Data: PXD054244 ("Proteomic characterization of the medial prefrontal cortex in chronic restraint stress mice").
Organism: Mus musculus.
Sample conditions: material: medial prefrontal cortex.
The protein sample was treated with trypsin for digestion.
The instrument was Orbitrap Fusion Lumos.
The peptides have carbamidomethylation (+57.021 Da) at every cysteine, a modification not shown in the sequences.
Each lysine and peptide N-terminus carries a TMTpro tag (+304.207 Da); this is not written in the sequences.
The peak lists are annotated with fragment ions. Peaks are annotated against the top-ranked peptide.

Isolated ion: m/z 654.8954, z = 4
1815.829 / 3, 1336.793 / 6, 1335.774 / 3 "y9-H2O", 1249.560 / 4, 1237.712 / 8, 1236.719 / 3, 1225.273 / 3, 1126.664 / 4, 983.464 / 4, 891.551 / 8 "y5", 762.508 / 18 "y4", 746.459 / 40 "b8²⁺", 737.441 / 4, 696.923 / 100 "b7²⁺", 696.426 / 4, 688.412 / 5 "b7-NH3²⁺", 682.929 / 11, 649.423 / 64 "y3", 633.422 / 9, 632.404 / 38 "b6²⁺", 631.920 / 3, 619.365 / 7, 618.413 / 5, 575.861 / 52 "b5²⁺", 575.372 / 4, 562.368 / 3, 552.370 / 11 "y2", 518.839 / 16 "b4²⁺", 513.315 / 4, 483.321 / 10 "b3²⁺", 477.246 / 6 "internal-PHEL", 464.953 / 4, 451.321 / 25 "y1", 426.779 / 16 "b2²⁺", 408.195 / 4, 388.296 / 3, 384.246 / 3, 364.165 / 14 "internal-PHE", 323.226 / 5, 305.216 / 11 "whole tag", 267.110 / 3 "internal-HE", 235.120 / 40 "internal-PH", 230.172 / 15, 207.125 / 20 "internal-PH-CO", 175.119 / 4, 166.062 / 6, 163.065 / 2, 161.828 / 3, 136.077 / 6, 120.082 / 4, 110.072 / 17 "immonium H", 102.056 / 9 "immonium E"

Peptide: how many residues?
The peptide has 15 residues.

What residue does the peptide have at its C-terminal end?
K = lysine.

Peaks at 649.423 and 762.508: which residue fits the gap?
Gap: 113.085 | Match: leucine or isoleucine (L/I) | Residue mass: 113.084

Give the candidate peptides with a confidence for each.
KDLANLEVPHELPTK - 0.99

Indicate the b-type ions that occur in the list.
b2, b3, b4, b5, b6, b7 and b8.

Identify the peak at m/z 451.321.
Peak m/z 451.321 -> y1: the last residue (K), charge 1+.